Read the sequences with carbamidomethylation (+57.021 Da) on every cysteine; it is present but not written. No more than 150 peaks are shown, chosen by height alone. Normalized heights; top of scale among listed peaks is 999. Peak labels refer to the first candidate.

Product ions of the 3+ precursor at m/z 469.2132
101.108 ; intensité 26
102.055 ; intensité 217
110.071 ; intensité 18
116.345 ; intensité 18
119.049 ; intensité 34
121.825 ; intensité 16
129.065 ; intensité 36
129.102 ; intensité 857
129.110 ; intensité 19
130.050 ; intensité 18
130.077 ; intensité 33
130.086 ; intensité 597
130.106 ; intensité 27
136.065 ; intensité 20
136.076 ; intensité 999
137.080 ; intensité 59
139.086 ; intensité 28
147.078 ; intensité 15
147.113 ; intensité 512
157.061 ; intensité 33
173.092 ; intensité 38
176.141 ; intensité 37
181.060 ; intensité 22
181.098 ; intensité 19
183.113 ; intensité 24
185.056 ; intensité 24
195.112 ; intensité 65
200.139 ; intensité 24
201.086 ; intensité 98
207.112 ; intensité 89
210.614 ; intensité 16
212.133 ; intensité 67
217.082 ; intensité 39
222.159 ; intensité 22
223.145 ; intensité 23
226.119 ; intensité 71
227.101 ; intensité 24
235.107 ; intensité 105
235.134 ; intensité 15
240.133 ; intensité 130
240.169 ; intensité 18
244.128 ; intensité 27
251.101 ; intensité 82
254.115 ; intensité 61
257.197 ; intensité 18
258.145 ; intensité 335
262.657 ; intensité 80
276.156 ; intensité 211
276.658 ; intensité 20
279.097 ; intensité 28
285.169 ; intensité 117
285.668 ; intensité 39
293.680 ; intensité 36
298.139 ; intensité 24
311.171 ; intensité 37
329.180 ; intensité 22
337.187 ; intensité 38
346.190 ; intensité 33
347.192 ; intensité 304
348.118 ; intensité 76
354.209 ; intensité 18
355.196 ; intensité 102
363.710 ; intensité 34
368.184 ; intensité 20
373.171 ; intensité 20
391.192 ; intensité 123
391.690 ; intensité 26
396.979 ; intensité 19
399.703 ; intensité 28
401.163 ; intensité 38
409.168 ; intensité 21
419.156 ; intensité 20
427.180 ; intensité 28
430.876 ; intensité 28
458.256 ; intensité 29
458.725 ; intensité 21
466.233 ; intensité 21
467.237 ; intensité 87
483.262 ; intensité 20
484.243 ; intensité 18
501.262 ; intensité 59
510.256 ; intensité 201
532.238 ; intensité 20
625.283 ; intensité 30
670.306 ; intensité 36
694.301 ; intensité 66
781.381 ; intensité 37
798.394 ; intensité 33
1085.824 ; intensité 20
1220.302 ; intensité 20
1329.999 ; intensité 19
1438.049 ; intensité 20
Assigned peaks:
- a_1, 101.108
- immonium E, 102.055
- b_2++, 129.102
- y_1-NH3, 130.086
- immonium Y, 136.076
- immonium Y 13C, 137.080
- y_1, 147.113
- internal AE-CO, 173.092
- internal AE, 201.086
- internal YA-CO, 207.112
- internal YA, 235.107
- b_2-NH3, 240.169
- internal KD, 244.128
- internal DY-CO, 251.101
- b_2, 257.197
- y_2-H2O, 258.145
- y_2, 276.156
- internal DY, 279.097
- y_3-H2O, 329.180
- y_3, 347.192
- b_3-H2O, 354.209
- b_3-NH3, 355.196
- internal KDE, 373.171
- b_7-H3PO4++, 399.703
- b_4-NH3, 484.243
- b_4, 501.262
- y_4, 510.256
- y_5, 625.283
- y_6-H3PO4, 694.301
- b_7-H3PO4, 798.394
Possible sequences:
  KKDELS(ph)DYAEK | confident, 99%
Mods: phosphorylation on S6 | Molecular formula: C57H93N14O25P | Theoretical neutral mass: 1404.6174 Da | Error: +0.3 ppm | Explained intensity: 70% | Bonds covered: 7 of 10 | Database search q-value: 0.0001 | Protein match: Transcriptional regulator ATRX (ATRX, P46100) | Residues: 1056-1066

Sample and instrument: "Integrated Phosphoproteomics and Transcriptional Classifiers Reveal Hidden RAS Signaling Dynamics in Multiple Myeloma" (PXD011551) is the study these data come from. The sample was taken from Homo sapiens. Sample details: health: multiple myeloma; strain: MM.1S; extract: phosphopeptide enrichment (Fe3+-IMAC). Enzyme: trypsin. Instrument and fragmentation method: Q Exactive Plus, HCD.